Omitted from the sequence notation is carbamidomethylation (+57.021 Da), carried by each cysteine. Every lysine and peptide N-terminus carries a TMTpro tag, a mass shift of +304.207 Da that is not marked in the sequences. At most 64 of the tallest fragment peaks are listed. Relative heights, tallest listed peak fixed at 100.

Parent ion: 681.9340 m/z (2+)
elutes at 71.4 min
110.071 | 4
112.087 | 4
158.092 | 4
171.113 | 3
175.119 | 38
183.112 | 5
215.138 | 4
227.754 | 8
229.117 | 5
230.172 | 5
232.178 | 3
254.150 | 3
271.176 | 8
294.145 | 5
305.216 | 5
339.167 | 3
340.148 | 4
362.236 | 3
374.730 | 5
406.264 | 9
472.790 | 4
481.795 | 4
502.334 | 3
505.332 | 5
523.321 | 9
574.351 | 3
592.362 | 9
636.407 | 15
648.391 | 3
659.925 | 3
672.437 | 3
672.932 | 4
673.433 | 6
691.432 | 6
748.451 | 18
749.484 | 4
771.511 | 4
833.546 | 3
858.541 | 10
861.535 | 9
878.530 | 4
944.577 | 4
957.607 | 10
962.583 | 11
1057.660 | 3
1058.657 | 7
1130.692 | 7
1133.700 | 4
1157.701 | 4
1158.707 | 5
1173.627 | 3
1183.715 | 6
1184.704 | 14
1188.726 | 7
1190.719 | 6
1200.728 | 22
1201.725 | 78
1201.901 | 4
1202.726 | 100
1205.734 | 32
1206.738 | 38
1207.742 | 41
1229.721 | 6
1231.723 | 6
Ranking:
1) TVSVGLTLLR [confident]
Modified residues: only the fixed ones
Molecular formula: C55[13C]7H112N14[15N]2O17
Error: -2.4 ppm
Matched intensity: 27%
Cleavages seen: 8 of 9
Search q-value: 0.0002
Protein match: Nuclear pore membrane glycoprotein 210 (NUP210, Q8TEM1)
Protein positions: 1448-1457
Species: Homo sapiens
Neutral mass: 1361.853 Da
Order not shown by the fragments: none
Peaks accounted for: 112.09 immonium R-NH3, 158.09 y1-NH3, 175.12 y1, 271.18 y2-NH3, 305.22 whole tag, 406.26 b1, 502.33 y4, 505.33 b2, 574.35 b3-H2O, 592.36 b3, 672.44 y6, 672.93 precursor-H2O²⁺, 673.43 precursor-H2O²⁺ isotope, 691.43 b4, 748.45 b5, 771.51 y7, 833.55 a6, 858.54 y8, 861.54 b6, 944.58 b7-H2O, 957.61 y9, 962.58 b7, 1057.66 b8-H2O

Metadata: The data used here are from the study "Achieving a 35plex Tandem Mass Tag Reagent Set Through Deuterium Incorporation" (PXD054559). Sample origin: Homo sapiens. Conditions of this sample: material: cells. Proteins were proteolysed with trypsin. The fragmentation method was HCD.